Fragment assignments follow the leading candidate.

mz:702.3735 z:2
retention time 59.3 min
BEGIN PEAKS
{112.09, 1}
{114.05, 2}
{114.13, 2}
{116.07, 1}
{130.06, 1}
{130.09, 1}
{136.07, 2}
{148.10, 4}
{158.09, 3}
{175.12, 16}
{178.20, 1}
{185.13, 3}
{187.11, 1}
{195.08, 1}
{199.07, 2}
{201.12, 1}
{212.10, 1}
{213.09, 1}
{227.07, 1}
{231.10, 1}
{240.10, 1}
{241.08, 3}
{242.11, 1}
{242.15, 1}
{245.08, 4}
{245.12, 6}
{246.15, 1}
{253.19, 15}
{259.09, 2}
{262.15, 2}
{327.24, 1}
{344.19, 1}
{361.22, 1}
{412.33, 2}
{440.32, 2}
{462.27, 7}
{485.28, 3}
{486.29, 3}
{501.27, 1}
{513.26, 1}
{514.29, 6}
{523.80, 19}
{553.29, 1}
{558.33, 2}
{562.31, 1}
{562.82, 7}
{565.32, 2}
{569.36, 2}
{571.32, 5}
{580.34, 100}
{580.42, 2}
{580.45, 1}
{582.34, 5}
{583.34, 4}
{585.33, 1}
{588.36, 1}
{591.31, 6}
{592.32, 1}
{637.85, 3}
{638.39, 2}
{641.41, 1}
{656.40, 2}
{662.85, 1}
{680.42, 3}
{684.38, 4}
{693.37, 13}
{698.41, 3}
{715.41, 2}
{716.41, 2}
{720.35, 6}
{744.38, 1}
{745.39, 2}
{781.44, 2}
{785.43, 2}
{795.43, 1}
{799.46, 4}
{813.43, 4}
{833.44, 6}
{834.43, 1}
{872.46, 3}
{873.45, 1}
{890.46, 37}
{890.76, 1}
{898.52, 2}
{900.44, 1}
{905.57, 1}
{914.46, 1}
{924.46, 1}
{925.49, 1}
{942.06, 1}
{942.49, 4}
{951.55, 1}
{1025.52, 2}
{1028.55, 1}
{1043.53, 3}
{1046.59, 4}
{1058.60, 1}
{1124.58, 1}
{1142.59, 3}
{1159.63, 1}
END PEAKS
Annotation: {"112.09": "imm R-NH3", "158.09": "y1-NH3", "175.12": "y1", "187.11": "VS internal", "201.12": "TV internal", "213.09": "ET-H2O internal", "227.07": "b2-H2O", "231.10": "ET internal", "241.08": "EE-H2O internal", "245.08": "b2", "245.12": "y2-NH3", "259.09": "EE internal", "262.15": "y2", "327.24": "LK(me2)G internal", "344.19": "y3-NH3", "361.22": "y3", "440.32": "LK(me2)GL internal", "462.27": "y4", "486.29": "a4", "513.26": "b9-H2O^2", "514.29": "b4", "523.80": "y9^2", "553.29": "b5-H2O", "571.32": "y10-H2O^2", "580.34": "y10^2", "591.31": "y5", "637.85": "y11^2", "656.40": "a6", "684.38": "b6", "693.37": "p-H2O^2", "720.35": "y6", "795.43": "b7-H2O", "813.43": "b7", "833.44": "y7", "872.46": "y8-H2O", "873.45": "y8-NH3", "890.46": "y8", "924.46": "b8-H2O", "942.49": "b8", "1025.52": "b9-H2O", "1043.53": "b9", "1046.59": "y9", "1124.58": "b10-H2O", "1142.59": "b10"}
Candidate peptides: {"EDLK(me2)GLEETVSR": "90%"}
Monoisotopic mass: 1402.7304 Da | Precursor mass error: +1.5 ppm | Intensity explained: 72% | Bond coverage: 11 of 11 | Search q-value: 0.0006 | Precursor neutral mass: 1402.732 Da | Order not shown by the fragments: none

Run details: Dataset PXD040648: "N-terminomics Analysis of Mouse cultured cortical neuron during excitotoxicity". The material is from Mus musculus. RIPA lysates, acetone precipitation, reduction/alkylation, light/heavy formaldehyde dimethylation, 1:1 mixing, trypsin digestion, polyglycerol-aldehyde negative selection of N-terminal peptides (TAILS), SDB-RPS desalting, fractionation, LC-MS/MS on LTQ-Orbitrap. Recorded for this sample: strain: C57BL/6; material: primary cortical neurons (embryonic, 7 days in vitro); medium: neurobasal medium with B27; extract: N-terminal peptide enrichment (TAILS); fraction: fraction 1. Digestion was done with trypsin. The measurements used LTQ Orbitrap as the mass spectrometer and HCD for fragmentation.